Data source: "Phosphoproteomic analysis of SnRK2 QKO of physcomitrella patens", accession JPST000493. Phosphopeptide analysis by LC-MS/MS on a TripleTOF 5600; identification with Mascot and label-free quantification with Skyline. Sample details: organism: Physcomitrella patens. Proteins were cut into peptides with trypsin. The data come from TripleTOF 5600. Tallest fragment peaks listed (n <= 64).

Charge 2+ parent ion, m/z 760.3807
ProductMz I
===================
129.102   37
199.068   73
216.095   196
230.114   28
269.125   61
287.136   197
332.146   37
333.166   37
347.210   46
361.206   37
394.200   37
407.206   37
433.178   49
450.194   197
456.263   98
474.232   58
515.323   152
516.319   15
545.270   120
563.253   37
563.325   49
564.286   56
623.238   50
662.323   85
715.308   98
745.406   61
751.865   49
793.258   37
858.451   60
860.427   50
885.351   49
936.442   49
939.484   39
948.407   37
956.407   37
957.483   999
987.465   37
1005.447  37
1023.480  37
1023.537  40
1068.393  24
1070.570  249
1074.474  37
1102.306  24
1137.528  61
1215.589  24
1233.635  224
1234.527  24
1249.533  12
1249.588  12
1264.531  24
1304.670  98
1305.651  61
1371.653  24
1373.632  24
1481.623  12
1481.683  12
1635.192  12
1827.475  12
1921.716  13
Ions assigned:
ion	m/z
y5	515.323
y7 +ET	745.406
y8 +D	860.427
y9 +P	957.483
y10 +L	1070.570
y11 +Y	1233.635
y12 +A	1304.670
b2 +NT	216.095
b3 +A	287.136
b4 +Y	450.194
b9	1005.447
b13	1373.632
y1-H2O	129.102
y9-H2O	939.484
b2-NH3	199.068
b3-H2O	269.125
b4-NH3	433.178
b5-H2O	545.270
parent-NH3++	751.865
Best match: NTAYLPDETPASLK 90%
Modified residues: none | Chemical formula: C67H106N16O24 | Mass error: -6.4 ppm | Explained intensity: 65% | Bond coverage: 8 of 13 | Precursor neutral mass: 1518.747 Da | Stretches of unproven order: N1-T2, E8-T9, P10-L13